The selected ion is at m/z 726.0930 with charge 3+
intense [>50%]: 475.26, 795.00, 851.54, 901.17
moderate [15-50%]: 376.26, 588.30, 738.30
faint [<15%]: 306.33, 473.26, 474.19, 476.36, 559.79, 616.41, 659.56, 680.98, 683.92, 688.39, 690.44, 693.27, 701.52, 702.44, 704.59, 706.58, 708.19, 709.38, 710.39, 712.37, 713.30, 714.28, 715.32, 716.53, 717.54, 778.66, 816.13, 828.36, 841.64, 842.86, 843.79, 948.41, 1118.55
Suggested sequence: (+229.16)-GSTPYGGVK(+42.01)LEDLIVK(+229.16), probability 99%
Backbone bonds with an ion: 7 of 15 | Protein match: Acetyl-CoA acetyltransferase, mitochondrial (ACAT1, P24752) | Location: 166-181 | Protein's organism: Homo sapiens | Measured neutral mass: 2175.257 Da | Residues the ladder does not order: G1-V8, I14-V15
What each peak is: {"y1": 376.26, "y3": 588.30, "y4": 701.52, "y6^2": 473.26, "b8": 948.41, "b9": 1118.55, "b9^2": 559.79, "b10^2": 616.41, "b11^2": 680.98, "b12^2": 738.30, "b13^2": 795.00, "b15^2": 901.17, "y10-H2O^2": 683.92, "b3 or y2": 475.26, "y13^2 or b14^2": 851.54}

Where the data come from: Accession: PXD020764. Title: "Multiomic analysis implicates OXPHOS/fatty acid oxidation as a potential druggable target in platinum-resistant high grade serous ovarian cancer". Sample source (organism): Homo sapiens. Recorded for this sample: material: cells; health: high grade serous ovarian cancer; extract: acetyl-lysine peptide enrichment (acetylome); multiplexed conditions: cell line pairs (platinum-sensitive and resistant), carboplatin 8 h, 24 h or vehicle, plus bridge channel. The sample was digested using trypsin. Instrument used: Orbitrap Fusion. Fragmentation used: CID. Fragments were measured at unit resolution, so match them within 0.5 m/z.